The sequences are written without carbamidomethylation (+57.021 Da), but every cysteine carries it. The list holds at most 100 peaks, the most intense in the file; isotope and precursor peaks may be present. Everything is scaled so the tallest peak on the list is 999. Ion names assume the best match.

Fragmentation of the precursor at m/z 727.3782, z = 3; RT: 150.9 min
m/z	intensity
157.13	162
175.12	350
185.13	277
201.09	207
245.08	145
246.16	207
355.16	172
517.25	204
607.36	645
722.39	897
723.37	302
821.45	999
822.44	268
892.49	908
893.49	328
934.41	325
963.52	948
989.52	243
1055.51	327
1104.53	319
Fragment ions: y1 = 175.12, y2 = 246.16, y5 = 607.36, y6 = 722.39, y7 = 821.45, y8 = 892.49, y9 = 963.52, b8 = 934.41, b10 = 1104.53, internal AL-CO = 157.13, internal AL = 185.13, internal AE = 201.09, internal DE = 245.08, y8 iso1 = 893.49
Assignment: FTQAEIDEVALAAVDTFLAR (confidence 90%)
Mods: none; Chemical formula: C98H154N24O32; Mass error: -1.5 ppm; Share of listed intensity explained: 82%; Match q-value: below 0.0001; Species: Ruegeria pomeroyi; Precursor neutral mass: 2179.113 Da

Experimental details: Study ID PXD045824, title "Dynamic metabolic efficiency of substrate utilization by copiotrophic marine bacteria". The study covers Alteromonas macleodii and Ruegeria pomeroyi DSS-3. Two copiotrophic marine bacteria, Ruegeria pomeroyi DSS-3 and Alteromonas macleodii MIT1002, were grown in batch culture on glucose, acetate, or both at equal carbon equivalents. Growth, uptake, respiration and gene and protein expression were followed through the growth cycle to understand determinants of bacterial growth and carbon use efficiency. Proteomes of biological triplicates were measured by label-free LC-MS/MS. Recorded for this sample: strain: DSS-3; material: cells; medium: acetate. Peptides were produced with trypsin as the protease. Note that the instrument was Orbitrap Fusion.